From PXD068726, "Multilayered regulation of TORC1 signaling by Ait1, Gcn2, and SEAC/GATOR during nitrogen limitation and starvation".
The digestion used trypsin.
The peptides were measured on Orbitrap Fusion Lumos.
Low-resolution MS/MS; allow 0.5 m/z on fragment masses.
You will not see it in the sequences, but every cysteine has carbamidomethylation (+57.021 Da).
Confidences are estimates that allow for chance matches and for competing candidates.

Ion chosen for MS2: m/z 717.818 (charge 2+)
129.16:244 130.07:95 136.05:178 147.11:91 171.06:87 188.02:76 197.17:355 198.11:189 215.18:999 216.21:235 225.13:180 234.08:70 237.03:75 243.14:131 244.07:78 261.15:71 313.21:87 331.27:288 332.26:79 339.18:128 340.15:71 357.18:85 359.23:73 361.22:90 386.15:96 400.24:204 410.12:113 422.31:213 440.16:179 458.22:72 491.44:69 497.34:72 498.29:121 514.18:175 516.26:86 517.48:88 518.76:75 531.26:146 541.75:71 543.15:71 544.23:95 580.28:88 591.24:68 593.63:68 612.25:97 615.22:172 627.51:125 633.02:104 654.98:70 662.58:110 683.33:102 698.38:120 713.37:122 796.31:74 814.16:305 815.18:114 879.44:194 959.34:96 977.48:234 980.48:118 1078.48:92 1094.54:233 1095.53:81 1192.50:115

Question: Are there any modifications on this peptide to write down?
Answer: Yes, it carries phosphorylation on S9.

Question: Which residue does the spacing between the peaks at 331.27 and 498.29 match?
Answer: The step is 167.02; serine (S) with phosphorylation has residue mass 167.00 and matches it.

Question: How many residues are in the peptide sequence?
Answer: A total of 12 residues.

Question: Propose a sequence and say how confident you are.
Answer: EINTYTTNS[Phospho]PSK [confident]

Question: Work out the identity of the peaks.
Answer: 147.11 (y1), 234.08 (y2), 331.27 (y3), 498.29 (y4), 612.25 (y5), 713.37 (y6), 814.16 (y7), 977.48 (y8), 1078.48 (y9), 1192.50 (y10), 243.14 (b2), 458.22 (b4), 129.16 (y1-H2O), 313.21 (y3-H2O), 400.24 (y4-H3PO4), 796.31 (y7-H2O), 879.44 (y8-H3PO4), 980.48 (y9-H3PO4), 1094.54 (y10-H3PO4), 225.13 (b2-H2O), 339.18 (b3-H2O), 215.18 (a2), 357.18 (b3 or y6 2+), 136.05 (immonium Y), 815.18 (y7 isotope), 1095.53 (y10-H3PO4 isotope)